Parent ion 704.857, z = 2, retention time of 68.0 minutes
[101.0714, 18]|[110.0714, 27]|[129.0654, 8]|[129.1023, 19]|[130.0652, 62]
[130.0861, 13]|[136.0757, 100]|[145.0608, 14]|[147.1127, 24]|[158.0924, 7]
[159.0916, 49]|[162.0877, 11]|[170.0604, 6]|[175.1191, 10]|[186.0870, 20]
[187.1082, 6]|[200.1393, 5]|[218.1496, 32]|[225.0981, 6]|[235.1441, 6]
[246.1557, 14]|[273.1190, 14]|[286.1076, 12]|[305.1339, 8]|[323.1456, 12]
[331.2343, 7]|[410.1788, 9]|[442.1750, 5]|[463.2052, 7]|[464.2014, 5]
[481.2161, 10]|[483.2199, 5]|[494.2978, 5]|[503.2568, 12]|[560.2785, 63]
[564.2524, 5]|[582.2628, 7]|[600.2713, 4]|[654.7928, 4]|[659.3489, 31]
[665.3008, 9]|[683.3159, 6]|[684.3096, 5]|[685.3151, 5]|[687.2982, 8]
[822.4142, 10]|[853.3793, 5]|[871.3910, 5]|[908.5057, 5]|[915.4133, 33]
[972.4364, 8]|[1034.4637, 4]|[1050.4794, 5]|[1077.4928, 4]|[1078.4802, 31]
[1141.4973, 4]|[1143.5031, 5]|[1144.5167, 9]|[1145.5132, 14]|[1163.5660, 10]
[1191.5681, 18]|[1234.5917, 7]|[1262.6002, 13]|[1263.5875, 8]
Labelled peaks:
129.1023	y(1)-H2O
130.0861	y(1)-NH3
136.0757	imm Y
147.1127	y(1)
187.1082	a(2)
200.1393	y(2)-H2O
218.1496	y(2)
331.2343	y(3)
494.2978	y(4)
582.2628	b(5)-H2O
600.2713	b(5)
687.2982	b(6)
915.4133	b(8)
1050.4794	a(9)
1078.4802	b(9)
1163.5660	a(10)
1191.5681	b(10)
1262.6002	b(11)
Leading candidate: DVNRDSVEYLAK
Probability: 99%
Modified residues: none
Molecular formula: C60H97N17O22
Cleavages seen: 6 of 11
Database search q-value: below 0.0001
Organism: Arabidopsis thaliana
Residues the ladder does not order: D1-D5, V7-E8

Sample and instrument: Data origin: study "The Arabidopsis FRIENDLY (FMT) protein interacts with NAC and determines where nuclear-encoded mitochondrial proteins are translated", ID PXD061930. The origin of the sample is Arabidopsis thaliana. Conditions of this sample: material: seedlings; time: 8 days growth, 6 h biotin labelling; medium: liquid medium; extract: streptavidin-purified biotinylated proteins, on-bead trypsin digest. The enzyme used for digestion was trypsin. Note that the instrument was Q Exactive Plus.